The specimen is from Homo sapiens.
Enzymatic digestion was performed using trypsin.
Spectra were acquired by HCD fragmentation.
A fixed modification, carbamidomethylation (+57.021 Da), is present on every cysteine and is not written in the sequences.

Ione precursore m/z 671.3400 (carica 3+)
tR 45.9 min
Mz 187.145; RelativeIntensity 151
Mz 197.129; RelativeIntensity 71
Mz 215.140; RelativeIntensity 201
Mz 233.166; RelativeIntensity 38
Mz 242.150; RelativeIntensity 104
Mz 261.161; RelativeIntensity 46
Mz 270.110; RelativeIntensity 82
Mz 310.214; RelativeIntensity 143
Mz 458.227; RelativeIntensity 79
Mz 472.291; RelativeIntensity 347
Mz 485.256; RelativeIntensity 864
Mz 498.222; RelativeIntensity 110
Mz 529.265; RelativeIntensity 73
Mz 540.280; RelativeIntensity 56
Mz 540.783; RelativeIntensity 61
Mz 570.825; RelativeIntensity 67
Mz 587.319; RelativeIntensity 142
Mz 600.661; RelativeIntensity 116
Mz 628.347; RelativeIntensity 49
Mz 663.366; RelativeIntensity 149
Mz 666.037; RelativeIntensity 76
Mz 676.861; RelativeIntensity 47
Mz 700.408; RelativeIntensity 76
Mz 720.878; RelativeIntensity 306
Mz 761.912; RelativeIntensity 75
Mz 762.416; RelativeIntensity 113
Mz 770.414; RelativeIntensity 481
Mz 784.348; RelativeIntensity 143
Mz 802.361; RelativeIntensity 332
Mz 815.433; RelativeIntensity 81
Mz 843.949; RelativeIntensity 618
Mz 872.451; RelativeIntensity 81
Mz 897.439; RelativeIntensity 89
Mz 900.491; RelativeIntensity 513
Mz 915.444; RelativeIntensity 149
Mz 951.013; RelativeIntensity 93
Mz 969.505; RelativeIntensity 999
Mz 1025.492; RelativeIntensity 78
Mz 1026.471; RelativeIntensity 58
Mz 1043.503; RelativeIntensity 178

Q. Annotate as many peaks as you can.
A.
a2	187.145
b2-H2O	197.129
b2	215.140
internal-IQ	242.150
internal-PGD	270.110
internal-SEIQ	458.227
y4	472.291
y9(2+)	485.256
internal-PGDLD	498.222
b5	529.265
y10-H2O(2+)	540.280
y10-H2O(2+) iso1	540.783
y5	587.319
y6	700.408
b8-H2O	784.348
b8	802.361
y7	815.433
y8	872.451
b9-H2O	897.439
b9	915.444
y9	969.505
b10-H2O	1025.492
b10-NH3	1026.471
b10	1043.503

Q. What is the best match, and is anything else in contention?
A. {"LTEGQGSEIQPGDLDPLSR": "99%"}

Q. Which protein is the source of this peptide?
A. MAX gene-associated protein (MGA, Q8IWI9), residues 294 to 312.

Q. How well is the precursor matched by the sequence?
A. The calculated value is m/z 671.3359, and the resulting error is +6.1 ppm.

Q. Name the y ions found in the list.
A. y4, y5, y6, y7, y8 and y9.